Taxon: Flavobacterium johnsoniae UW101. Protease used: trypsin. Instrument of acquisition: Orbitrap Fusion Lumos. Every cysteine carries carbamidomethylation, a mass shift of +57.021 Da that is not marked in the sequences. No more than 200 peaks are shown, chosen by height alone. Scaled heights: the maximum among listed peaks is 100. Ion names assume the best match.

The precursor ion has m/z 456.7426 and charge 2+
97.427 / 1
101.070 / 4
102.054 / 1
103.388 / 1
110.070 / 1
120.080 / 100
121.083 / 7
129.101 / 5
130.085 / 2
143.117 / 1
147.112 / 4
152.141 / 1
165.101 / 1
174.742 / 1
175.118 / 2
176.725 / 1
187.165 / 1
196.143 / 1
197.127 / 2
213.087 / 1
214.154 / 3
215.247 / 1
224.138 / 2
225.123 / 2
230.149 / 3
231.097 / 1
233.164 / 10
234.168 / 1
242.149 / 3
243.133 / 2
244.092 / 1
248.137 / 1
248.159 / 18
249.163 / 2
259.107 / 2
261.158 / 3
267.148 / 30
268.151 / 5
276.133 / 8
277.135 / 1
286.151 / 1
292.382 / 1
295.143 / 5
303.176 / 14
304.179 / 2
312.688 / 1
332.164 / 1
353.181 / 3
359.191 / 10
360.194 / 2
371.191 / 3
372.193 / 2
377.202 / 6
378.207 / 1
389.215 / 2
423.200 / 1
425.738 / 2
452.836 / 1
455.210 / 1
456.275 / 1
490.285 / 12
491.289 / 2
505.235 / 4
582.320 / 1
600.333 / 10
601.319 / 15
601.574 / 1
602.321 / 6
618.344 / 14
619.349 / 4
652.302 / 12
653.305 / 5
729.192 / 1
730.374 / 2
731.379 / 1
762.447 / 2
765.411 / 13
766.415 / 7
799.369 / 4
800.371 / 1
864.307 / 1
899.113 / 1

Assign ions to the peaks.
y(1) 147.112; y(2) 248.159; y(3) 377.202; y(4) 490.285; b(2) 276.133; b(3) 423.200; y(1)-H2O 129.101; y(1)-NH3 130.085; y(2)-H2O 230.149; y(3)-H2O 359.191; b(2)-NH3 259.107; internal ET-H2O 213.087; internal LE-H2O 225.123; internal ET 231.097; internal FL-CO 233.164; internal LE 243.133; internal FL 261.158; imm(E) 102.054; imm(F) 120.080; imm(F) isotope 121.083; internal FL-CO isotope 234.168; y(2) isotope 249.163; b(2) isotope 277.135; y(3)-H2O isotope 360.194; y(3) isotope 378.207; y(4) isotope 491.289

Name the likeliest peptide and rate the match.
#1 KM(+15.99)FLETK, 99%

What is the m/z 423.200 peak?
m/z 423.200 = b(3); the first 3 residues (KMF), charge 1+.